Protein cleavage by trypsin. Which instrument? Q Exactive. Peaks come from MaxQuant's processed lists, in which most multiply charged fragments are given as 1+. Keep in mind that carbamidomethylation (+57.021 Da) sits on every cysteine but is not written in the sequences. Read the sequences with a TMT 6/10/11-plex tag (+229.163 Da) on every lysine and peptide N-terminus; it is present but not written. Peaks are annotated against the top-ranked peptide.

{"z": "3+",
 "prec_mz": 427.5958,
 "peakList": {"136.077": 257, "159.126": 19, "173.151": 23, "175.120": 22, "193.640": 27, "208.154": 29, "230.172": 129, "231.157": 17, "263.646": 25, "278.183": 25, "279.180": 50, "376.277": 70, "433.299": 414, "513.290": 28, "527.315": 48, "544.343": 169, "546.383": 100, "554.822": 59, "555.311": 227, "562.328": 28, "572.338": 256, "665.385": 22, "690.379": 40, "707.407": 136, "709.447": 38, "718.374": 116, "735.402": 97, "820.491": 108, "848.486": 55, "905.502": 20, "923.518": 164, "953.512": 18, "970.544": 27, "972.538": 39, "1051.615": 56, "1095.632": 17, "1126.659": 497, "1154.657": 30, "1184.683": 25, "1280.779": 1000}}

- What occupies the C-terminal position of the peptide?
  The residue is lysine (K).

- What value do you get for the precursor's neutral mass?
  A neutral mass of 1279.766 Da follows from (m/z − 1.00728) × 3.

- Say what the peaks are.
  {"imm(Y)": 136.077, "b1(2+)": 193.640, "tag ion": 230.172, "y1": 376.277, "y2": 433.299, "a3": 544.343, "y3": 546.383, "b3-NH3": 555.311, "b3": 572.338, "a4": 707.407, "y4": 709.447, "b4-NH3": 718.374, "b4": 735.402, "a5": 820.491, "b5": 848.486, "b6": 905.502, "p": 1280.779}

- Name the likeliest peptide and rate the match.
  RGEYLGK [confident, 99%]

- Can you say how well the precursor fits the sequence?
  The deviation from the calculated m/z of 427.5957 is +0.1 ppm.

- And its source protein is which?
  CTP synthase (pyrG, Q0KCE5), residues 104 to 110.

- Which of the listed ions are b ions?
  b1, b3, b4, b5 and b6.